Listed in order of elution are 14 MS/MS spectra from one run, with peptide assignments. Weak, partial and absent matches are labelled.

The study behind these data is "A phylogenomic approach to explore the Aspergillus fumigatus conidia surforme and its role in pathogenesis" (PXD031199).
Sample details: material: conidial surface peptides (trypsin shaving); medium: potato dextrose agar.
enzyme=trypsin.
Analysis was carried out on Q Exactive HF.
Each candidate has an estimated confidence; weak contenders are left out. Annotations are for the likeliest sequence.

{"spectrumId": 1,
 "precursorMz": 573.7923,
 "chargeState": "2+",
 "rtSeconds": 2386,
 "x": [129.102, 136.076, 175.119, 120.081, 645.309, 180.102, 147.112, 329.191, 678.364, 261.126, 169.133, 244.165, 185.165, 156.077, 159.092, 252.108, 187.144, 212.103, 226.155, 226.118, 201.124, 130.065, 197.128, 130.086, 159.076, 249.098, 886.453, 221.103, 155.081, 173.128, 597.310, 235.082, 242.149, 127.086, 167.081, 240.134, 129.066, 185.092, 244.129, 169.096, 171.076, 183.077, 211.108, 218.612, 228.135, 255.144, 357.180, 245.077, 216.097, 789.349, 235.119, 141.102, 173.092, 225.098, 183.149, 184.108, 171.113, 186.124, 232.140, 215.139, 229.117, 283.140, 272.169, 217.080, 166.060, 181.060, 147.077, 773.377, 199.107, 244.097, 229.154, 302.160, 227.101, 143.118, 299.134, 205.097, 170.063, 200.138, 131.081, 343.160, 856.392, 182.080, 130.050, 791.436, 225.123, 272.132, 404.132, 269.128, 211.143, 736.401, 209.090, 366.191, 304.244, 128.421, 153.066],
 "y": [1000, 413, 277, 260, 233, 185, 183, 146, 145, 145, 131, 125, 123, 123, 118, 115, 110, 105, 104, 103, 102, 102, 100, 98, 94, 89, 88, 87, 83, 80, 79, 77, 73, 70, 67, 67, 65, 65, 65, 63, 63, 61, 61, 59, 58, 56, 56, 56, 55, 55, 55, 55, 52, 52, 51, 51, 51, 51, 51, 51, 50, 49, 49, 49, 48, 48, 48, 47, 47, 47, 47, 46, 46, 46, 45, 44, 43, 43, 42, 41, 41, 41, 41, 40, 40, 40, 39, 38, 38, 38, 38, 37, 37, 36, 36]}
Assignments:
175.119	y1+
232.140	y2+
645.309	y6+
773.377	y7+
886.453	y8+
261.126	b2+
197.128	b2-CH4SO+
First choice: LM[+15.9949]LQPGQMGR
Confidence: 0.90
Close rivals: none close
Elemental formula: C47H83N15O14S2; Residues whose order the peaks leave open: L1-M2, P5-M8

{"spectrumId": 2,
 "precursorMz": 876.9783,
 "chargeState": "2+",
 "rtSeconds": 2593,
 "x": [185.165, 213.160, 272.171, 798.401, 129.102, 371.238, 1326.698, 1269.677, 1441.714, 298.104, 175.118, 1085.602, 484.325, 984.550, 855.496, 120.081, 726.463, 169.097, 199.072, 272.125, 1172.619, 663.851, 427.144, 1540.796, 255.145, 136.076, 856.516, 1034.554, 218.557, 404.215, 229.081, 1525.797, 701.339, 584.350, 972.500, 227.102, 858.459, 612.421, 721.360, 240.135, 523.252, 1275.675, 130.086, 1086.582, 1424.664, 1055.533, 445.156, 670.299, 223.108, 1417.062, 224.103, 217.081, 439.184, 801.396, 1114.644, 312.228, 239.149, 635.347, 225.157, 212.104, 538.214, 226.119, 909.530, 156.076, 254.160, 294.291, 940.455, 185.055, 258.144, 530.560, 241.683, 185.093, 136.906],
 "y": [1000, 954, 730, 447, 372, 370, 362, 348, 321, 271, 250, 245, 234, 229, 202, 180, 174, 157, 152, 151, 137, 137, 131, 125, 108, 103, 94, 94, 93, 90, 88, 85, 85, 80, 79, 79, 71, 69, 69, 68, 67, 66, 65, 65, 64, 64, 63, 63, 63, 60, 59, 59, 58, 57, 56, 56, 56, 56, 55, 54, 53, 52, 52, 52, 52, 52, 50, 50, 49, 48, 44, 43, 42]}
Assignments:
175.118	y1+
272.171	y2+
371.238	y3+
484.325	y4+
612.421	y5+
726.463	y6+
855.496	y7+
984.550	y8+
1085.602	y9+
1172.619	y10+
1269.677	y11+
635.347	y11++
1326.698	y12+
663.851	y12++
1441.714	y13+
721.360	y13++
1540.796	y14+
213.160	b2+
312.228	b3+
254.160	y2-H2O+
255.145	y2-NH3+
185.165	a2+
185.093	int. PS
272.125	int. VDG
First choice: VLVDGPSTEENKIVPR
Confidence: 0.99
Close rivals: none close
Elemental formula: C76H129N21O26; Residues whose order the peaks leave open: V1-L2

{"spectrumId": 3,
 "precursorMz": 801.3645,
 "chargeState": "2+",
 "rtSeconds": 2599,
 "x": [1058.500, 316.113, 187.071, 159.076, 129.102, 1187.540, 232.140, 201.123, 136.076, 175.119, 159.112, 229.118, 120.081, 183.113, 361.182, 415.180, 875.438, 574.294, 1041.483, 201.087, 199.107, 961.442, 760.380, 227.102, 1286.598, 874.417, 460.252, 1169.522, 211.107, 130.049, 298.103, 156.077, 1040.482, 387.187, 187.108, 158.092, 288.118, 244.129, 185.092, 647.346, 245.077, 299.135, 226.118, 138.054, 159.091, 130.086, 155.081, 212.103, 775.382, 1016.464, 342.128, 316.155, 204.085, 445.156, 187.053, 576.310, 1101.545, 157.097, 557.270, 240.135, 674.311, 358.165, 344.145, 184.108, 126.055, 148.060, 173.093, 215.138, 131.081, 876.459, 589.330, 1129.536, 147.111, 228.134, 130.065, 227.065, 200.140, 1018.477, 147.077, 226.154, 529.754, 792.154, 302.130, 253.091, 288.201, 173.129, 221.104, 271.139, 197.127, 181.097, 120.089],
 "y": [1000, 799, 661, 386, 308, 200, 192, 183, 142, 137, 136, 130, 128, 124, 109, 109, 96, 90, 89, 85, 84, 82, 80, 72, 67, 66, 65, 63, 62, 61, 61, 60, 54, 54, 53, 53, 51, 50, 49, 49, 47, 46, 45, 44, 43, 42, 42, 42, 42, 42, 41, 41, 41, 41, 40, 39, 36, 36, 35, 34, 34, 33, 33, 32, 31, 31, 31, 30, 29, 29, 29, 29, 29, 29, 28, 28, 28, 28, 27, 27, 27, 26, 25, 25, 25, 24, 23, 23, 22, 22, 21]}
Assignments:
175.119	y1+
232.140	y2+
361.182	y3+
460.252	y4+
574.294	y5+
760.380	y6+
874.417	y7+
961.442	y8+
1058.500	y9+
529.754	y9++
1187.540	y10+
187.071	b2+
316.113	b3+
415.180	b4+
158.092	y1-NH3+
557.270	y5-NH3+
1040.482	y9-H2O+
1041.483	y9-NH3+
1169.522	y10-H2O+
298.103	b3-H2O+
159.076	a2+
288.118	a3+
387.187	a4+
157.097	int. PS-CO
173.093	int. AE-CO
185.092	int. PS
199.107	int. EP-CO
201.087	int. AE
201.123	int. EV-CO
211.107	int. EV-H2O
227.102	int. EP
229.118	int. EV
299.135	int. PSN
159.091	imm(W)
First choice: DAEVEPSNWNVEGR
Confidence: 0.99
Close rivals: none close
Elemental formula: C67H100N20O26; Residues whose order the peaks leave open: D1-A2

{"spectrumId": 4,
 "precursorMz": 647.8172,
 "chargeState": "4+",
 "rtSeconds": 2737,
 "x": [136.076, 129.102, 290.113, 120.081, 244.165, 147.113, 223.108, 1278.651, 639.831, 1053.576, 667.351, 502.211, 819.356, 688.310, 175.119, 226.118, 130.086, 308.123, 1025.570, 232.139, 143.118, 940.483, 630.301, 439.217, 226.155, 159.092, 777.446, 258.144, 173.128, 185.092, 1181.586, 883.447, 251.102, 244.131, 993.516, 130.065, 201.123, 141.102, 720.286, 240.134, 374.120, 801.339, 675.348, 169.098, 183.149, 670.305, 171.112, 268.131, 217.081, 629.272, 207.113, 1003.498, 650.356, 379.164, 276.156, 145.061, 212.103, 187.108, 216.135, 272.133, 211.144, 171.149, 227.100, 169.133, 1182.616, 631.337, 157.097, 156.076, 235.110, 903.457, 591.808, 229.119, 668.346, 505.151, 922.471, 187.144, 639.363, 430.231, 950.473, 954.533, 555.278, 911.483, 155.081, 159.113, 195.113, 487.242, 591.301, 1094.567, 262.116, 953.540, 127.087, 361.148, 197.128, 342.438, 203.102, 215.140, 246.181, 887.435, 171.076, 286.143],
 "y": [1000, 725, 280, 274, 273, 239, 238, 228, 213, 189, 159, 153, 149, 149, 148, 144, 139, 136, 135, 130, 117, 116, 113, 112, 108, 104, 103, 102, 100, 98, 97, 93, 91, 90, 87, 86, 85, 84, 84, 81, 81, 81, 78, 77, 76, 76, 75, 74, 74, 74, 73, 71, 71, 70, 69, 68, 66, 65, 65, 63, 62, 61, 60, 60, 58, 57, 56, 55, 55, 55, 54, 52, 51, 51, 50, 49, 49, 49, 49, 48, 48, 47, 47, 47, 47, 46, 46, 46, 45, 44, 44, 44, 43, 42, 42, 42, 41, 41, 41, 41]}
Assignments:
147.113	y1+
276.156	y2+
439.217	y3+
777.446	y6+
993.516	y8+
1094.567	y9+
1181.586	y10+
591.301	y10++
1278.651	y11+
639.831	y11++
675.348	y12++
187.108	b2+
430.231	b4+
688.310	b6+
819.356	b7+
129.102	y1-H2O+
130.086	y1-NH3+
258.144	y2-H2O+
631.337	y5-H2O+
169.098	b2-H2O+
670.305	b6-H2O+
801.339	b7-H2O+
159.113	a2+
290.113	int. GSY-H2O
308.123	int. GSY
374.120	int. DEE
502.211	int. KDEE
136.076	imm(Y)
591.808	y10++ isotope
First choice: VSKDEEMLGSYAPSTTDKPIYEK
Confidence: 0.99
Close rivals: none close
Elemental formula: C113H178N26O41S; Residues whose order the peaks leave open: V1-S2, K3-D4, L8-Y11, T16-D17, K18-I20

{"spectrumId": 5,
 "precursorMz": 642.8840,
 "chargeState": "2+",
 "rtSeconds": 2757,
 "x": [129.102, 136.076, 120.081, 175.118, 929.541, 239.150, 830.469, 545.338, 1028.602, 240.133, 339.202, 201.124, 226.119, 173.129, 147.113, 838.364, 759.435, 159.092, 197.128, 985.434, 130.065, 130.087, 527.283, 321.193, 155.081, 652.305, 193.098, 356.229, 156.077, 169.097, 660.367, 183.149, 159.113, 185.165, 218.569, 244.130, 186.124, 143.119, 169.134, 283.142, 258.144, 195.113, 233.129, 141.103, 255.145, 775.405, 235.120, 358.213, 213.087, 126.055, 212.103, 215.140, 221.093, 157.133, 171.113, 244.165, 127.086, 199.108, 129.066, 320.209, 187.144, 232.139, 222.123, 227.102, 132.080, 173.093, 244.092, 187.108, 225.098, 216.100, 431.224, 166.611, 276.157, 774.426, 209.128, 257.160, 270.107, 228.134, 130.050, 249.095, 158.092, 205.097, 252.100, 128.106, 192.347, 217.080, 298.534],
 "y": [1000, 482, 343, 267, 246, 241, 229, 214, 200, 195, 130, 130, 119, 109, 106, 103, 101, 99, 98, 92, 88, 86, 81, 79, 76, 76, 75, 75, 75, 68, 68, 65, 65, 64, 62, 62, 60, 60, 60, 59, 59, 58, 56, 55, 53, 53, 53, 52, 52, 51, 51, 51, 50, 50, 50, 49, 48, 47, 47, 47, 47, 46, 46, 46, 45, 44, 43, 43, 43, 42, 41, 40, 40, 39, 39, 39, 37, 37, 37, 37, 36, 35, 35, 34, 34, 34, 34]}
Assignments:
175.118	y1+
545.338	y5+
660.367	y6+
759.435	y7+
830.469	y8+
929.541	y9+
1028.602	y10+
257.160	b2+
356.229	b3+
158.092	y1-NH3+
358.213	y3-NH3+
239.150	b2-H2O+
240.133	b2-NH3+
339.202	b3-NH3+
258.144	int. VAS
First choice: QKVVAVDVASLR
Confidence: 0.99
Close rivals: none close
Elemental formula: C56H101N17O17; Residues whose order the peaks leave open: Q1-K2, V8-L11

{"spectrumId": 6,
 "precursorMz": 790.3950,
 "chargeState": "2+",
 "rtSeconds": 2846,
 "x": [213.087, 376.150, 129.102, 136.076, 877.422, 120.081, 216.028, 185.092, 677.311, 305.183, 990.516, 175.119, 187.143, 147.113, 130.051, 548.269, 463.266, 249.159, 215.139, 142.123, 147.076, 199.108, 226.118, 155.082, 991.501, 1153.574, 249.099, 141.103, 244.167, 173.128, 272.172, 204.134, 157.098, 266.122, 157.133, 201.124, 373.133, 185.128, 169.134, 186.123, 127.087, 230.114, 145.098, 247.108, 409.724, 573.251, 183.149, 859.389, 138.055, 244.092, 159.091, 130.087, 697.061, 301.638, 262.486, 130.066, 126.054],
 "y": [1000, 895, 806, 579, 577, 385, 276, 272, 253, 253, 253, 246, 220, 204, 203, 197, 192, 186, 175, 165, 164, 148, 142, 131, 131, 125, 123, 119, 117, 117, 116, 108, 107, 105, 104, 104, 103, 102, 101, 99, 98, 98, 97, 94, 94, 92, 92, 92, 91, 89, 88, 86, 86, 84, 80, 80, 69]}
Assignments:
147.113	y1+
204.134	y2+
305.183	y3+
548.269	y5+
677.311	y6+
877.422	y8+
990.516	y9+
1153.574	y10+
215.139	b2+
129.102	y1-H2O+
130.087	y1-NH3+
186.123	y2-H2O+
187.143	a2+
373.133	int. ENE
376.150	int. PDY
136.076	imm(Y)
First choice: LTPDYISIENETGK
Confidence: 0.99
Close rivals: none close
Elemental formula: C69H110N16O26; Residues whose order the peaks leave open: L1-T2, P3-D4, S7-I8, N10-E11

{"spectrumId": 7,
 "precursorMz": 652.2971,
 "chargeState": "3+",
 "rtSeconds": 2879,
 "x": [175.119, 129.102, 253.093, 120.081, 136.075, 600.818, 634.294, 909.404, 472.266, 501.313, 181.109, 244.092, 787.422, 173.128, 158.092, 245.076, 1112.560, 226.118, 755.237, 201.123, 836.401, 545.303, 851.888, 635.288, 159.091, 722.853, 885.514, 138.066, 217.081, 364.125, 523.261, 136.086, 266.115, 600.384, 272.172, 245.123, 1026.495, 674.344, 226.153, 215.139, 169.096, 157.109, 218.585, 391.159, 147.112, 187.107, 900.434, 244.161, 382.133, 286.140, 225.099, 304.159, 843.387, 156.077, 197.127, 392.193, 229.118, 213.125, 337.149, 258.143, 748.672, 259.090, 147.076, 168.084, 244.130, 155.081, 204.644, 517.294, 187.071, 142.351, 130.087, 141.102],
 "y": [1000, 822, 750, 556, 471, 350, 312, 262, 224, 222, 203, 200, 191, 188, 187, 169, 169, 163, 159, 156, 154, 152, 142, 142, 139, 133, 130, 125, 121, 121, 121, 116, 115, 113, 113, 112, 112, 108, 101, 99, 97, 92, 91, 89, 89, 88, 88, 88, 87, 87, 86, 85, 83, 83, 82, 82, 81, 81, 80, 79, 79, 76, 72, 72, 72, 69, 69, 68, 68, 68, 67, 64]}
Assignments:
175.119	y1+
304.159	y2+
545.303	y4+
674.344	y5+
787.422	y6+
472.266	y7++
600.818	y10++
722.853	y12++
851.888	y14++
909.404	y15++
253.093	b2+
382.133	b3+
755.237	b6+
157.109	y1-H2O+
158.092	y1-NH3+
1112.560	y9-NH3+
843.387	y14-NH3++
364.125	b3-H2O+
225.099	a2+
First choice: HDEEEDAADRLEQLER
Confidence: 0.99
Close rivals: none close
Elemental formula: C78H123N25O34; Residues whose order the peaks leave open: E5-D6, A7-D9, Q13-L14

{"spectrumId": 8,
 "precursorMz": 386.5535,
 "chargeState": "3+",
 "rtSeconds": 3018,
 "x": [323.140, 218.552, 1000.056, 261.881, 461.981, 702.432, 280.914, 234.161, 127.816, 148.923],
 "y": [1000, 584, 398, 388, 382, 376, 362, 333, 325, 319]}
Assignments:
702.432	y6+
First choice: MQPVPSSRKK
Confidence: 0.60
Close rivals: something else [0.40]

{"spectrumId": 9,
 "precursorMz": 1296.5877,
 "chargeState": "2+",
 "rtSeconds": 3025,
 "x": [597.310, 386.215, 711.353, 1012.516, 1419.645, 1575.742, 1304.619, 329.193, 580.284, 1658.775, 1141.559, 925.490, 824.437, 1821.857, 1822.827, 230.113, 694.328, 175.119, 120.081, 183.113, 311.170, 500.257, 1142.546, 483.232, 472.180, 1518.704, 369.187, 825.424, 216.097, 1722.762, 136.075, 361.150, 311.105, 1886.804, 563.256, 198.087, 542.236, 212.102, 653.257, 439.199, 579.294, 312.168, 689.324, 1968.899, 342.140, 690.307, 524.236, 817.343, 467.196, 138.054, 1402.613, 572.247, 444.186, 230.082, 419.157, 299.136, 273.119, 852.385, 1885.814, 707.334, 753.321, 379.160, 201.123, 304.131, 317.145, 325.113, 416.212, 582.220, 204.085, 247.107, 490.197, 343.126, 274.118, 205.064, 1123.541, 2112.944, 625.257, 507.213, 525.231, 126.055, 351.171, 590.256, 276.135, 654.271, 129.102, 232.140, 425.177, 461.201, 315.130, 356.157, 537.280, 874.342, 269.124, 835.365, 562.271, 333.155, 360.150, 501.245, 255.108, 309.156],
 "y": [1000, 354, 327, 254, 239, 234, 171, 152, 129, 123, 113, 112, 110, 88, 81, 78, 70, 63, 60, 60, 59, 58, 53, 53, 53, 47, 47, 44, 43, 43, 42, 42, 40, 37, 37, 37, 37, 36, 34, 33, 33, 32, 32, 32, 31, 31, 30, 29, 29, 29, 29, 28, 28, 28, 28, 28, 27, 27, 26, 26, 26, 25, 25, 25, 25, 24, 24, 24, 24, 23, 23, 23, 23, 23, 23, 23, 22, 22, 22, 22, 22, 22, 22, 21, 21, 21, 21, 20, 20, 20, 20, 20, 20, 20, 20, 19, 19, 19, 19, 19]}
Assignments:
175.119	y1+
232.140	y2+
329.193	y3+
386.215	y4+
500.257	y5+
597.310	y6+
711.353	y7+
824.437	y8+
925.490	y9+
1012.516	y10+
1141.559	y11+
1304.619	y12+
1419.645	y13+
1518.704	y14+
1575.742	y15+
1722.762	y16+
201.123	b2+
416.212	b4+
707.334	b7+
312.168	y3-NH3+
369.187	y4-NH3+
483.232	y5-NH3+
580.284	y6-NH3+
694.328	y7-NH3+
1123.541	y11-H2O+
1402.613	y13-NH3+
1658.775	y16-CH4SO+
1968.899	y18-CH4SO+
183.113	b2-H2O+
311.170	b3-H2O+
689.324	b7-H2O+
690.307	b7-NH3+
852.385	b8-H2O+
198.087	int. QS-H2O
205.064	int. M[+15.9949]G
212.102	int. NP
216.097	int. QS
230.113	int. TQ
255.108	int. QSG-H2O
269.124	int. PNG
273.119	int. QSG
299.136	int. TQS-H2O
304.131	int. M[+15.9949]GV
311.105	int. YM[+15.9949]
317.145	int. TQS
360.150	int. QSGS
379.160	int. SGSF
419.157	int. M[+15.9949]GVD
467.196	int. YM[+15.9949]GV
120.081	imm(F)
136.075	imm(Y)
First choice: VTQSGSFYM[+15.9949]GVDYESTLNPNGPGR
Confidence: 0.99
Close rivals: none close
Elemental formula: C111H166N30O40S; Residues whose order the peaks leave open: V1-T2, Q3-S4, G5-F7

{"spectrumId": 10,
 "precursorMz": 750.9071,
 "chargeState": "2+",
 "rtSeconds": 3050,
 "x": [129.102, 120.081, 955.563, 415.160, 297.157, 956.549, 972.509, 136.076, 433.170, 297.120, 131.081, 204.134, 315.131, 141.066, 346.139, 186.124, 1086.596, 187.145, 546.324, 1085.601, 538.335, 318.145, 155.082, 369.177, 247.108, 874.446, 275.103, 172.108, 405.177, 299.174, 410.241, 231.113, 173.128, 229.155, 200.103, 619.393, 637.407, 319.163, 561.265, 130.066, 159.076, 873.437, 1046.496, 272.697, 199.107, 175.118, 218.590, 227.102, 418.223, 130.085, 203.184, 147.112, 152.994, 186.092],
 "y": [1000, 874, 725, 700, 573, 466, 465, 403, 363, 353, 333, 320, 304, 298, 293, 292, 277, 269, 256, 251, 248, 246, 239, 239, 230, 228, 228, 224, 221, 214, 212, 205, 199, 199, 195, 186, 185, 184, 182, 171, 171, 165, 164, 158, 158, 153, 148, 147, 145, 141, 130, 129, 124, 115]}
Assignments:
147.112	y1+
204.134	y2+
319.163	y3+
418.223	y4+
546.324	y5+
955.563	y9+
275.103	b2+
346.139	b3+
433.170	b4+
129.102	y1-H2O+
130.085	y1-NH3+
186.124	y2-H2O+
415.160	b4-H2O+
247.108	a2+
318.145	a3+
405.177	a4+
297.157	int. PAQ
410.241	int. LPAQ
538.335	int. PAQLK
637.407	int. PAQLKV
136.076	imm(Y)
First choice: [-17.0265]-QYASLPAQLKVDGK
Confidence: 0.99
Close rivals: none close
Elemental formula: C68H109N17O21; Residues whose order the peaks leave open: Q1-Y2, P6-L9

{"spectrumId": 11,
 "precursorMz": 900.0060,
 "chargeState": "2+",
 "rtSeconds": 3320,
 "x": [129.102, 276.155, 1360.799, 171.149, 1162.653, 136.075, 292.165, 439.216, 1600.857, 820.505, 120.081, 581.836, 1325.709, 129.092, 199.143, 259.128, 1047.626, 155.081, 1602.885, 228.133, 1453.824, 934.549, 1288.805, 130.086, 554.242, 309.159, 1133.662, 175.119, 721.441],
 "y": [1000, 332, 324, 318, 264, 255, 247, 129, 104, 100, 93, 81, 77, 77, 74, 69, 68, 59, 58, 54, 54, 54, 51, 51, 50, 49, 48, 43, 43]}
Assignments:
276.155	y2+
439.216	y3+
554.242	y4+
1600.857	y14+
199.143	b2+
820.505	b8+
1360.799	b13+
259.128	y2-NH3+
171.149	a2+
155.081	int. PG
228.133	int. NL
292.165	int. YK
136.075	imm(Y)
First choice: VVPGPTRLVVNLDYKE
Confidence: 0.90
Close rivals: none close
Elemental formula: C82H135N21O24; Residues whose order the peaks leave open: P3-L8, V9-L12, K15-E16

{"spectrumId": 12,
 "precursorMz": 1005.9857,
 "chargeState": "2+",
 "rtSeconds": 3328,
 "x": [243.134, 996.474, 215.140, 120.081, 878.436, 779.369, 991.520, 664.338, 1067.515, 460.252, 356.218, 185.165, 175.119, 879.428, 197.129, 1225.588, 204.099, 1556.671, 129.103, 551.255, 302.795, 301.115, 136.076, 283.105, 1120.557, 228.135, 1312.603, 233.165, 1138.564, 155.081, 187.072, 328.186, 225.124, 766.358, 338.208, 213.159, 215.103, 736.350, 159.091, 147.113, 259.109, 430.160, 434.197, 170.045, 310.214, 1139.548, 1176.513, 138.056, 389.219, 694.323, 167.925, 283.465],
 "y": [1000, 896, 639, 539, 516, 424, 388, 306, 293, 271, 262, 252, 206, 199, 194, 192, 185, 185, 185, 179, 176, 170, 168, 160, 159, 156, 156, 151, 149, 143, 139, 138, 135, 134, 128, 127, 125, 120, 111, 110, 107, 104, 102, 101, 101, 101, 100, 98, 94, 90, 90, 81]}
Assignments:
175.119	y1+
460.252	y4+
736.350	y6+
996.474	y8+
1067.515	y9+
1138.564	y10+
1225.588	y11+
1312.603	y12+
1556.671	y14+
243.134	b2+
356.218	b3+
1120.557	y10-H2O+
225.124	b2-H2O+
338.208	b3-H2O+
215.140	a2+
185.165	int. IV-CO
187.072	int. EG
213.159	int. IV
215.103	int. VD
328.186	int. IVD
120.081	imm(F)
136.076	imm(Y)
First choice: ELIVDESSAAPYFEGVER
Confidence: 0.99
Close rivals: none close
Elemental formula: C89H135N21O32; Residues whose order the peaks leave open: E1-L2, D5-E6, P11-Y12, F13-E14, G15-E17

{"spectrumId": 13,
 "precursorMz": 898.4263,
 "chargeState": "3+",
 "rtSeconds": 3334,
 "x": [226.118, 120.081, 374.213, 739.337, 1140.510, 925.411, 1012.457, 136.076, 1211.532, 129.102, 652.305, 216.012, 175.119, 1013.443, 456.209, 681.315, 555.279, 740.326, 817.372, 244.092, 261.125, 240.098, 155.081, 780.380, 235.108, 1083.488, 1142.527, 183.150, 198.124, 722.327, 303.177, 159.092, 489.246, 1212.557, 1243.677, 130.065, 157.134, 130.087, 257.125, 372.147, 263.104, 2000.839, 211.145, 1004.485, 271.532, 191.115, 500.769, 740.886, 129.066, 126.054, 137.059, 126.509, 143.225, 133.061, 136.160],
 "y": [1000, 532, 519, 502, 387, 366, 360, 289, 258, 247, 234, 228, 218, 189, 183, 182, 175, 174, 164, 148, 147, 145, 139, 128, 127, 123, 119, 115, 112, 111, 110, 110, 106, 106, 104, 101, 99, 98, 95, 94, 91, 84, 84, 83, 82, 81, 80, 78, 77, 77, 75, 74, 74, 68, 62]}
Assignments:
175.119	y1+
303.177	y3+
374.213	y4+
489.246	y5+
652.305	y6+
739.337	y7+
925.411	y8+
1012.457	y9+
1083.488	y10+
1140.510	y11+
1211.532	y12+
1142.527	y22++
157.134	a2+
129.066	int. GA
155.081	int. PG
183.150	int. LP-CO
198.124	int. PQ-CO
211.145	int. LP
226.118	int. PQ
235.108	int. FD-CO
244.092	int. DQ
257.125	int. QQ
263.104	int. FD
456.209	int. PGATE
555.279	int. PGATEV
120.081	imm(F)
136.076	imm(Y)
159.092	imm(W)
First choice: ALPQPGATEVFDQQAGASWSYDAGAR
Confidence: 0.90
Close rivals: none close
Elemental formula: C118H173N33O40; Residues whose order the peaks leave open: A1-Q4, P5-Q14, G24-A25

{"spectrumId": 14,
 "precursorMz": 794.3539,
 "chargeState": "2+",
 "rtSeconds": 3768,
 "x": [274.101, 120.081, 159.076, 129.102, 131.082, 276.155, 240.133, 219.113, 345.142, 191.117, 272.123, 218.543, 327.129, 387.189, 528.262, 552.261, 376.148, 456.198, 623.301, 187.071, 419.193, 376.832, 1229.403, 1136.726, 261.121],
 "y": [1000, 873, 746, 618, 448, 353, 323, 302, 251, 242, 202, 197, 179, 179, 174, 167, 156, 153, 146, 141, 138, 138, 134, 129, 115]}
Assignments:
276.155	y2+
552.261	y4+
623.301	y5+
159.076	b2+
274.101	b3+
345.142	b4+
387.189	y3-H2O+
327.129	b4-H2O+
131.082	a2+
187.071	int. AD
191.117	int. AF-CO
219.113	int. AF
272.123	int. AEA
419.193	int. AFAE
120.081	imm(F)
First choice: SADAFAEAMAAFEKE
Confidence: 0.90
Close rivals: none close
Elemental formula: C69H102N16O25S; Residues whose order the peaks leave open: S1-A2, F5-A10, F12-E13, K14-E15